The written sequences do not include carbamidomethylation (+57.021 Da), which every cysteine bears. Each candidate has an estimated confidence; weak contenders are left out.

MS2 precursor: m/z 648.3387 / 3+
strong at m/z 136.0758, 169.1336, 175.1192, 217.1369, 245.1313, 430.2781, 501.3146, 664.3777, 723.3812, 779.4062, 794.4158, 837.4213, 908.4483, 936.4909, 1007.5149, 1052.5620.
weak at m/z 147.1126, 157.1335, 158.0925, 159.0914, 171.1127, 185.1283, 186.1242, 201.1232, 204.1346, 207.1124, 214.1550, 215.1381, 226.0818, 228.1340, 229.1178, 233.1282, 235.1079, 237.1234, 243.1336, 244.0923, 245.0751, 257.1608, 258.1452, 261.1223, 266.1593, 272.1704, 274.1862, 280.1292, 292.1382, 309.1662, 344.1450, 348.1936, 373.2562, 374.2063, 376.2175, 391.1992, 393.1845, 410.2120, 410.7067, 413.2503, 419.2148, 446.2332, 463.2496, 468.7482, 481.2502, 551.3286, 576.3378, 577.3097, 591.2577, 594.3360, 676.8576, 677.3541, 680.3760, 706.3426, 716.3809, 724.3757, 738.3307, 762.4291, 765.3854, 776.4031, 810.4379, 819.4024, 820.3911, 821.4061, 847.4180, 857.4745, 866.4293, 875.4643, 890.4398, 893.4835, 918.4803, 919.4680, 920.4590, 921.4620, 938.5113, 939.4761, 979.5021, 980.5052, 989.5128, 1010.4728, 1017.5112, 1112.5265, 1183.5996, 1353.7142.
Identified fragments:
y1	175.12
y2	274.19
y3	373.26
y4	430.28
y5	501.31
y6	664.38
y7	779.41
y8	908.45
y9	1007.51
b2	309.17
b3	410.21
b4	481.25
b5	594.34
b6	723.38
b7	837.42
b7++	419.21
b8	936.49
b8++	468.75
y1-NH3	158.09
y2-NH3	257.16
y4-NH3	413.25
y8-H2O	890.44
y9-H2O	989.51
b2-NH3	292.14
b3-NH3	393.18
b5-NH3	577.31
b7-NH3	820.39
b8-H2O	918.48
b8-NH3	919.47
AL-CO internal	157.13
AL internal	185.13
VE-CO internal	201.12
YA-CO internal	207.11
LE-CO internal	215.14
EN-H2O internal	226.08
AGV internal	228.13
VE internal	229.12
YA internal	235.11
LE internal	243.13
EN internal	244.09
ED internal	245.08
VED internal	344.15
YAGV internal	391.20
immonium Y	136.08
Candidate: K(+43.01)HTALENVVEDYAGVVR, fair or (+43.01)-KHTALENVVEDYAGVVR, speculative
Observed mass: 1941.994 Da

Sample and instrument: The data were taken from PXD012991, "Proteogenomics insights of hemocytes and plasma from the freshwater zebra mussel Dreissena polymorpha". Sample from Dreissena polymorpha. Cleavage enzyme: trypsin. Which instrument? Q Exactive.